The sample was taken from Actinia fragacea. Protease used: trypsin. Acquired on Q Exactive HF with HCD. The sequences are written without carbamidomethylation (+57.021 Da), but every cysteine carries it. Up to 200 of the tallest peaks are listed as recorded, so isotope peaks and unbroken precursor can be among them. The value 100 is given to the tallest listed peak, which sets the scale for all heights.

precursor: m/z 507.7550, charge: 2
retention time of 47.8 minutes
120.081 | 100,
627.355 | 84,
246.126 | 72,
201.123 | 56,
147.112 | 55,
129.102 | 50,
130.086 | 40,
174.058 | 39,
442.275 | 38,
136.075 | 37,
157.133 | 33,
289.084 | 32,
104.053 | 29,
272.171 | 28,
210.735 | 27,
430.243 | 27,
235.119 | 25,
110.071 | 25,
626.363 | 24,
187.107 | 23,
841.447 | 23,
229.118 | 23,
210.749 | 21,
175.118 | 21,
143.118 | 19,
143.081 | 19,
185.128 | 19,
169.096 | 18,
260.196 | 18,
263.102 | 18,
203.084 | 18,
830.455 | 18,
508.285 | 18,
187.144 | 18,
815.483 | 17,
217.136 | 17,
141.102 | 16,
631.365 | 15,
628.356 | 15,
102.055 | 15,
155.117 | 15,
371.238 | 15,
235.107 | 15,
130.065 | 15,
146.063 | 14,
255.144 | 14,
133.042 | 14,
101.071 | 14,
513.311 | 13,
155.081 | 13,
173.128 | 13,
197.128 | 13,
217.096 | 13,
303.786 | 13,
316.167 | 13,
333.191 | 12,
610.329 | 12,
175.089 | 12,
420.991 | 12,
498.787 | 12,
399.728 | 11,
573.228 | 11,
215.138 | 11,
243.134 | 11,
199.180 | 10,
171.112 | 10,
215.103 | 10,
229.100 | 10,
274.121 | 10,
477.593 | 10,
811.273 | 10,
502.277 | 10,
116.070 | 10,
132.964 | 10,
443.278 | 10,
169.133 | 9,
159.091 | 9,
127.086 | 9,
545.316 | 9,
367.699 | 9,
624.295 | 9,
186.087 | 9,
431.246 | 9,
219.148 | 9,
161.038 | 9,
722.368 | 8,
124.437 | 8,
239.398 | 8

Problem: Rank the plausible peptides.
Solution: [Acetyl]-MDVNAAVPR (near certain, 99%)

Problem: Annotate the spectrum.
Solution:
- 104.05: Imm-M
- 146.06: a1
- 174.06: b1
- 175.12: y1
- 255.14: y2-NH3
- 272.17: y2
- 289.08: b2
- 371.24: y3
- 442.28: y4
- 443.28: y4 isotope
- 513.31: y5
- 573.23: b5
- 610.33: y6-NH3
- 627.36: y6
- 628.36: y6 isotope
- 841.45: y8

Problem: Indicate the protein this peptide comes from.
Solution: Deformed epidermal autoregulatory factor 1 homolog (LOC116305042, A0A6P8IU06, Actinia tenebrosa), residues 1 to 9.

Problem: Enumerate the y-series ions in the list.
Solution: y1, y2, y3, y4, y5, y6 and y8.

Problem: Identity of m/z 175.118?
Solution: Ion y1 is the peak at m/z 175.118: the last residue (R), charge 1+.

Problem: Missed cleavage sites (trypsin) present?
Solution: Missed sites: 0.